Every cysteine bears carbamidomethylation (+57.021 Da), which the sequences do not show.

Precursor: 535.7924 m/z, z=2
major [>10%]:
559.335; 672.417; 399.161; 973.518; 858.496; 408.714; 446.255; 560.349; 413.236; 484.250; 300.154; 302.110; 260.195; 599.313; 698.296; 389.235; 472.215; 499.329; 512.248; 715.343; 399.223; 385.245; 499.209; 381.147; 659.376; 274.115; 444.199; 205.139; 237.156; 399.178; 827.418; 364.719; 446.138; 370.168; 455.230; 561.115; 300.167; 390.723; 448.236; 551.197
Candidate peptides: {"PDWILGEIK": 0.99}
Modifications: none; Mass error: -9.8 ppm; Bonds covered: 7 of 8; Measured neutral mass: 1069.570 Da; Termini: one end was not made by the enzyme
Interpreted peaks:
ion	m/z
y2+	260.195
internal-DW-CO	274.115
internal-LGE	300.154
internal-WI	300.167
internal-DW	302.110
b3-H2O+	381.147
y3+	389.235
b3+	399.161
internal-ILGE	413.236
y4+	446.255
a4+	484.250
b4+	512.248
y5+	559.335
y6+	672.417
y7+	858.496
y8+	973.518

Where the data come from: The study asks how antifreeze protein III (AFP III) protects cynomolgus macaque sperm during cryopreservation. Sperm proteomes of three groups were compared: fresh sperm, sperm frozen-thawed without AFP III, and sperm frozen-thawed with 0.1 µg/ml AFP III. Conditions of this sample: organism: Macaca fascicularis; material: sperm. Peptides were generated by digestion with trypsin. The instrument was timsTOF Pro.